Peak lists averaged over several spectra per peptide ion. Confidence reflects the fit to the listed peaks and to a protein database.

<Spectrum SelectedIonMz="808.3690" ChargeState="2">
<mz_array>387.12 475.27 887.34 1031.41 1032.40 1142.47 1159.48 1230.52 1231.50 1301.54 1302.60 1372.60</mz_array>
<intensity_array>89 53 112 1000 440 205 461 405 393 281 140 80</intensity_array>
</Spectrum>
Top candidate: NEAAAQGSVNEDSAPR, 0.90
Formula: C63H102N22O28
Theoretical neutral mass: 1614.7234 Da
Bonds covered: 6 of 15
Residues whose order the peaks leave open: N1-E2, G7-S8, V9-R16
Ions assigned: y8+ 887.34, y10+ 1031.41, y11+ 1159.48, y12+ 1230.52, y13+ 1301.54, y14+ 1372.60, y11-NH3+ 1142.47, y10+ isotope 1032.40, y12+ isotope 1231.50, y13+ isotope 1302.60

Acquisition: The specimen is from Zea mays. Fragmented using HCD. Low-resolution MS/MS; allow 0.5 m/z on fragment masses.